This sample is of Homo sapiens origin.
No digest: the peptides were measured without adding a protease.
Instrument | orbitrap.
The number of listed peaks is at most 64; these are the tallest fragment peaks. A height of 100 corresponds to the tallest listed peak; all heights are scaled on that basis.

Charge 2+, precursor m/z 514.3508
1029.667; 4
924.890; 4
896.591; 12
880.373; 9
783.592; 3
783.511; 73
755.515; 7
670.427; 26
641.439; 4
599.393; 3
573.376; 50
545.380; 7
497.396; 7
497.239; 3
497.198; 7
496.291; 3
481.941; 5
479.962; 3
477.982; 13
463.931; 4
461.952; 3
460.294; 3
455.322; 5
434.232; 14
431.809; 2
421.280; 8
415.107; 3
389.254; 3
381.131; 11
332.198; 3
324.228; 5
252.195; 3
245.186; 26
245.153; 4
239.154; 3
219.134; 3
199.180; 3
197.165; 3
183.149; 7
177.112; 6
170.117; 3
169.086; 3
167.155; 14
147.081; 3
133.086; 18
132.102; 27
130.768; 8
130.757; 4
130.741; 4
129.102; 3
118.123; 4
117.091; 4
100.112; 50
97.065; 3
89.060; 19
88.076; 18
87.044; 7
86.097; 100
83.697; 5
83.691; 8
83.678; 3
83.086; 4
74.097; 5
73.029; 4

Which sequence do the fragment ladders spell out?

The precursor ion at m/z 514.3508 carries charge 2+, so its neutral mass is 1026.687 Da.

Starting from water plus a proton (19.018), the y series reads from the C-terminus:
y1 132.102: +113.084 = L/I
y2 245.186: +113.084 = L/I
y4 455.322: +210.136 = a mass that would fit L/I + P
What is left from the last y ion to MH+: 572.37 = a gap (residues unknown)

Start at 1.007 (a proton) and follow the b series from the N-terminus:
b(n) 389.254: +388.247 = a gap (residues unknown)
b(n) 460.294: +71.040 = A
b(n) 573.376: +113.082 = L/I
b(n) 670.427: +97.051 = P
b(n) 783.511: +113.084 = L/I
b(n) 896.591: +113.080 = L/I
Subtracting water and the last b ion from MH+: 113.09 = L/I

What the steps support is [388.247]ALPLLL; they leave the rest open. Leu and Ile weigh the same, so both are written L.

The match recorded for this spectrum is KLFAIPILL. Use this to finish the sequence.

KLF weighs 388.247, for the gap of 388.247.
The whole peptide comes to 1026.684 Da, against 1026.687 measured.

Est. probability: 0.99
Peak labels: 86.097 is imm. L/I | 132.102 is y1+ | 245.186 is y2+ | 324.228 is internal IPI | 332.198 is internal LFA | 389.254 is b3+ | 455.322 is y4+ | 460.294 is b4+ | 545.380 is a5+ | 573.376 is b5+ | 670.427 is b6+ | 755.515 is a7+ | 783.511 is b7+ | 896.591 is b8+